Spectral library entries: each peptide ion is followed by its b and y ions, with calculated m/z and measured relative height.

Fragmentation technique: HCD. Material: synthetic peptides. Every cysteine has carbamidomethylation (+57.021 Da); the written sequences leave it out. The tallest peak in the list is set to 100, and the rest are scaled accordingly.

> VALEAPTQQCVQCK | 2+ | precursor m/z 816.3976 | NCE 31
147.113 3 y1+
171.113 23 b2+
284.197 15 b3+
307.143 12 y2+
413.239 11 b4+
435.202 8 y3+
484.277 5 b5+
534.270 7 y4+
574.763 32 y9++
610.282 14 y10++
694.301 15 y5+
731.345 2 y12++
810.436 1 b8+
822.360 13 y6+
938.494 1 b9+
950.418 8 y7+
1051.466 10 y8+
1148.519 100 y9+
1197.593 1 b11+
1219.556 29 y10+
1348.598 9 y11+
1461.682 2 y12+

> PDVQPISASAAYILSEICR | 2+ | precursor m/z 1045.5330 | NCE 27
213.087 24 b2+
312.155 41 b3+
440.214 100 b4+
537.267 10 b5+
650.351 13 b6+
664.308 17 y5+
737.383 8 b7+
777.392 10 y6+
777.403 10 y14++
808.420 8 b8+
825.930 11 y15++
890.476 19 y7+
1037.526 28 b11+
1053.540 12 y8+
1124.577 16 y9+
1195.614 10 y10+
1282.646 23 y11+
1313.674 8 b13+
1353.683 14 y12+
1440.715 26 y13+
1553.799 6 y14+
1650.852 78 y15+

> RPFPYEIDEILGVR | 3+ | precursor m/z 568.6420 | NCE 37
175.119 34 y1+
222.650 2 y4++
249.645 8 b4++
254.161 35 b2+
274.187 7 y2+
279.192 1 y5++
331.209 77 y3+
395.698 3 b6++
401.227 60 y7++
401.230 60 b3+
444.293 98 y4+
452.240 1 b7++
498.282 4 b4+
509.753 2 b8++
557.377 49 y5+
574.275 1 b9++
661.346 37 b5+
686.420 44 y6+
790.388 100 b6+
801.446 73 y7+
903.472 7 b7+
914.531 18 y8+
1018.499 29 b8+
1043.573 4 y9+
1147.542 28 b9+
1206.636 1 y10+
1260.626 3 b10+

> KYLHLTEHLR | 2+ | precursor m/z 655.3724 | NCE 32
175.119 39 y1+
288.203 8 y2+
292.166 10 b2+
405.250 18 b3+
425.262 25 y3+
453.251 63 y7++
509.793 41 y8++
542.309 24 b4+
554.305 16 y4+
568.317 3 b9++
591.325 32 y9++
756.440 3 b6+
768.436 100 y6+
885.483 4 b7+
905.495 95 y7+
1018.579 44 y8+
1022.542 2 b8+
1135.626 4 b9+
1181.643 22 y9+

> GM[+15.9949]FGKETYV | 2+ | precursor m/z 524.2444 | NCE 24
118.086 46 y1+
205.064 51 b2+
281.150 30 y2+
352.133 11 b3+
382.197 2 y3+
384.173 8 b7++
409.154 2 b4+
422.216 2 y7++
465.705 14 b8++
495.734 5 y8++
537.249 2 b5+
639.335 3 y5+
666.292 8 b6+
696.356 29 y6+
767.339 61 b7+
843.425 100 y7+
930.403 74 b8+

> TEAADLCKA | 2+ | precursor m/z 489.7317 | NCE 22
218.150 4 y2+
231.098 63 b2+
302.135 15 b3+
373.172 5 b4+
374.687 2 y7++
378.181 6 y3+
439.208 2 y8++
445.208 2 b8++
488.199 3 b5+
491.265 6 y4+
601.283 1 b6+
606.292 15 y5+
677.329 22 y6+
748.366 100 y7+
761.313 4 b7+
877.408 4 y8+